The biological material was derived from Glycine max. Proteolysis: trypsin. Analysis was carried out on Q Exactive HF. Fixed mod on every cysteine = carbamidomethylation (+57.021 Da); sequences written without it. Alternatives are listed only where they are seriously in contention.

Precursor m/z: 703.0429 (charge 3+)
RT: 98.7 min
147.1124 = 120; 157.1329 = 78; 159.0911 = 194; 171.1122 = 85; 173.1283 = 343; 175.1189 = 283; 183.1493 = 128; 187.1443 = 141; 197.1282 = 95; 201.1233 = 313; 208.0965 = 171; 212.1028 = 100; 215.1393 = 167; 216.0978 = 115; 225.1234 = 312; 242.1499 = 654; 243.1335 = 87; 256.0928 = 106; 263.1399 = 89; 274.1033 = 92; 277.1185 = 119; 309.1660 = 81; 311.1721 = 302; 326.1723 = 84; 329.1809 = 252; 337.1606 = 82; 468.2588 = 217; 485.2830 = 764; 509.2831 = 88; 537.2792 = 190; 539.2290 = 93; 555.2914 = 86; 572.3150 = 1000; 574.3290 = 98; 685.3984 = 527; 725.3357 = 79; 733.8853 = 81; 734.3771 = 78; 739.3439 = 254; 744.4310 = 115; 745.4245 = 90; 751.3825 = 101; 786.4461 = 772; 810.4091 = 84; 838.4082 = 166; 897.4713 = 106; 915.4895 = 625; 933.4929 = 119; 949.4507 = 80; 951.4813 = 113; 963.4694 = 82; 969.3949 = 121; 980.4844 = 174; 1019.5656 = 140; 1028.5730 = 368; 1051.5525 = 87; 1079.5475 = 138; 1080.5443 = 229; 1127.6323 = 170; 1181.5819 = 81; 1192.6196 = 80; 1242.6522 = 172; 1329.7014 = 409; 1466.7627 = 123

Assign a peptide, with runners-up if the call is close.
{"IQSLAGAHSDVLETLSPNVR": "99%"}

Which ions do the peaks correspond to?
173.1283 -> internal SL-CO, 175.1189 -> y_1, 187.1443 -> internal TL-CO, 197.1282 -> internal TL-H2O, 201.1233 -> internal SL, 212.1028 -> internal PN, 215.1393 -> internal TL, 216.0978 -> internal QS, 225.1234 -> b_2-NH3, 242.1499 -> b_2, 243.1335 -> internal LE, 311.1721 -> b_3-H2O, 329.1809 -> b_3, 337.1606 -> internal AGAH, 468.2588 -> y_4-NH3, 485.2830 -> y_4, 555.2914 -> y_5-NH3, 572.3150 -> y_5, 685.3984 -> y_6, 733.8853 -> y_13(2+), 786.4461 -> y_7, 897.4713 -> y_8-H2O, 915.4895 -> y_8, 933.4929 -> y_18(2+), 980.4844 -> b_10, 1028.5730 -> y_9, 1051.5525 -> a_11, 1079.5475 -> b_11, 1127.6323 -> y_10, 1329.7014 -> y_12, 1466.7627 -> y_13